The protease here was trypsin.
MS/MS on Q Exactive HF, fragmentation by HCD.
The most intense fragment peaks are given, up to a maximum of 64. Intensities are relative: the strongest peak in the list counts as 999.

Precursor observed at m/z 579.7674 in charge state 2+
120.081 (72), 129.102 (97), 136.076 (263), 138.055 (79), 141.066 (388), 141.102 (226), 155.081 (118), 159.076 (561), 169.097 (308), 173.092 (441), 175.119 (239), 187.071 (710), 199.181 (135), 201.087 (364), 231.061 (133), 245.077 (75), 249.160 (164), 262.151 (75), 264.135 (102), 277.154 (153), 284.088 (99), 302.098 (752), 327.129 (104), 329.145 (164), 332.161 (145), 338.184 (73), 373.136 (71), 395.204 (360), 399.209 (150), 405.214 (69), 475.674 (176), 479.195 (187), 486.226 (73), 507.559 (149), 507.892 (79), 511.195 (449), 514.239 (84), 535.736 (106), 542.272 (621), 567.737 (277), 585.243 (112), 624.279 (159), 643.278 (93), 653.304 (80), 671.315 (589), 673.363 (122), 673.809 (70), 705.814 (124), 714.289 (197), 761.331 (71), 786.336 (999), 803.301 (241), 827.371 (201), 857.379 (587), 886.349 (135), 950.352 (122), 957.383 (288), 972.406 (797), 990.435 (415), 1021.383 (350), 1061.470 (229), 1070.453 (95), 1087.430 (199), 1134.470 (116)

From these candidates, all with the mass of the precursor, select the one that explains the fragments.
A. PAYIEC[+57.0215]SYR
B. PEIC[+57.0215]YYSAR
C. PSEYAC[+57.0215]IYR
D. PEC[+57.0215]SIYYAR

Best fit: A
Per candidate, the matched b and y ions number 9 for A, 2 for B, 3 for C and 2 for D.

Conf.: 99%
Ion assignments:
136.076,imm. Y
141.102,a2
169.097,b2
175.119,y1
332.161,b3
338.184,y2
585.243,y4
714.289,y5
827.371,y6
990.435,y7
1061.470,y8